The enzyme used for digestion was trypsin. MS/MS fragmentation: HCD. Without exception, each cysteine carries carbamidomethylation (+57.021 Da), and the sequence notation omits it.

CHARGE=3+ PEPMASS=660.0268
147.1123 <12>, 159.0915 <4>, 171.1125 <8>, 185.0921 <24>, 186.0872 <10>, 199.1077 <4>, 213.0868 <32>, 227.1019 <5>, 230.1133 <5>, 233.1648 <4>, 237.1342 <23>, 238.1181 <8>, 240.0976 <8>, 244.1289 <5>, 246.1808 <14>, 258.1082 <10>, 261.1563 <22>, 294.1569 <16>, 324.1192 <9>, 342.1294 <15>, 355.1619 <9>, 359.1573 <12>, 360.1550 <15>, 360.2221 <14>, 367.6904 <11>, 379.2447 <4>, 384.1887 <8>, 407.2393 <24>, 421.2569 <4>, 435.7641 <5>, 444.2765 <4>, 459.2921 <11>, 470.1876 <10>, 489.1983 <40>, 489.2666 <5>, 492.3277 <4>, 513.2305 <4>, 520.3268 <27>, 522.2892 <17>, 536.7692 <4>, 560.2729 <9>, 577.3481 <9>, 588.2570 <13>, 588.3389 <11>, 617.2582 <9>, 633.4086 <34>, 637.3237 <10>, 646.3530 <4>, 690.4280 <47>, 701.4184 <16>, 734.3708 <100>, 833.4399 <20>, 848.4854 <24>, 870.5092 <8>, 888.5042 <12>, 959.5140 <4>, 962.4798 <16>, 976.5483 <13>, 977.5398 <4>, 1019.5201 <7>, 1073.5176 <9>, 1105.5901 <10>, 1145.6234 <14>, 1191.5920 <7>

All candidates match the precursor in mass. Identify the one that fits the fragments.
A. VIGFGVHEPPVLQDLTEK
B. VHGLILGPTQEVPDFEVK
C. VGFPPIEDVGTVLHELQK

Option: B; peptide: VHGLILGPTQEVPDFEVK. Matched b and y fragment ions: 1 for A, 16 for B and 1 for C.

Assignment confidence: almost certain
Explained peaks:
147.1123 → y1
171.1125 → internal GL
199.1077 → internal PT
230.1133 → internal TQ
237.1342 → b2
240.0976 → internal QE-H2O
246.1808 → y2
258.1082 → internal QE
294.1569 → b3
359.1573 → internal TQE
360.1550 → internal PDF
367.6904 → y6(2+)
379.2447 → a4
384.1887 → internal GPTQ
407.2393 → b4
421.2569 → internal HGLI
435.7641 → b9-H2O(2+)
489.1983 → internal PDFE
492.3277 → a5
520.3268 → b5
522.2892 → y4
536.7692 → y9-H2O(2+)
633.4086 → b6
637.3237 → y5
690.4280 → b7
734.3708 → y6
833.4399 → y7
870.5092 → b9-H2O
962.4798 → y8
1073.5176 → y9-NH3
1145.6234 → b11
1191.5920 → y10
Apparently also in the isolation window: DPEQFIEVVNK/2 at m/z 659.34, with b2 213.0868, y2 261.1563, b3 342.1294, y3 360.2221, y4 459.2921, b4 470.1876, b5 617.2582, y6 701.4184, y7 848.4854, y8 976.5483, y9 1105.5901